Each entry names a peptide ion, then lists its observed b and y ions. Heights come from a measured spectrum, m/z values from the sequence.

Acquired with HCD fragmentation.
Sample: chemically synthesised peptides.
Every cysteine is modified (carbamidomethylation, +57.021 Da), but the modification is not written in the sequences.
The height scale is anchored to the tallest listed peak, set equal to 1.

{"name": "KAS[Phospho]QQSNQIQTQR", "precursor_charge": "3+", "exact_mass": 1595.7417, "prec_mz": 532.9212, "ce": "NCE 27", "MZ": [175.12, 200.14, 266.65, 303.18, 323.19, 355.65, 387.22, 404.23, 412.67, 476.70, 532.28, 623.25, 645.37, 710.29, 773.43, 824.33, 887.47, 952.39, 1065.47], "height": [0.04, 0.12, 0.01, 0.02, 0.02, 0.02, 0.02, 0.18, 0.05, 0.21, 1.00, 0.08, 0.28, 0.03, 0.09, 0.08, 0.03, 0.19, 0.02], "ion": ["y1", "b2", "y4²⁺", "y2", "y5²⁺", "b6²⁺", "y6²⁺", "y3", "b7²⁺", "b8²⁺", "y4", "b5", "y5", "b6", "y6", "b7", "y7", "b8", "b9"]}

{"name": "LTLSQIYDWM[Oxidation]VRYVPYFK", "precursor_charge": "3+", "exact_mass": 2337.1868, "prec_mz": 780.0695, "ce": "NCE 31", "MZ": [147.11, 215.14, 294.18, 328.22, 415.26, 457.24, 543.31, 554.30, 609.82, 653.37, 656.40, 702.86, 760.37, 816.43, 841.91, 898.45, 962.48, 972.53, 1005.99, 1062.53, 1071.60, 1113.06, 1218.63, 1366.67, 1404.71, 1519.74, 1682.80, 1795.89], "height": [0.29, 0.56, 0.51, 0.03, 0.07, 0.06, 0.07, 1.00, 0.03, 0.05, 0.03, 0.22, 0.17, 0.04, 0.45, 0.27, 0.10, 0.09, 0.22, 0.13, 0.05, 0.03, 0.03, 0.02, 0.04, 0.04, 0.04, 0.02], "ion": ["y1", "b2", "y2", "b3", "b4", "y3", "b5", "y4", "y9²⁺", "y5", "b6", "y10²⁺", "y11²⁺", "y6", "y12²⁺", "y13²⁺", "y14²⁺", "y7", "y15²⁺", "y16²⁺", "y8", "y17²⁺", "y9", "b11", "y10", "y11", "y12", "y13"]}

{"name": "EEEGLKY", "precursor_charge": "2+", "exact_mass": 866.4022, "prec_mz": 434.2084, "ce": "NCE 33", "MZ": [182.08, 259.09, 310.18, 423.26, 480.28, 609.32, 686.34, 738.37], "height": [0.57, 0.08, 1.00, 0.07, 0.34, 0.20, 0.02, 0.04], "ion": ["y1", "b2", "y2", "y3", "y4", "y5", "b6", "y6"]}

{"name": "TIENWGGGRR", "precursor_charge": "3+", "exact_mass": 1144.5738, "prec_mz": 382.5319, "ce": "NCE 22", "MZ": [215.14, 344.69, 401.71, 458.22, 466.23, 522.77], "height": [0.06, 0.02, 0.08, 0.02, 1.00, 0.10], "ion": ["b2", "y6²⁺", "y7²⁺", "b4", "y8²⁺", "y9²⁺"]}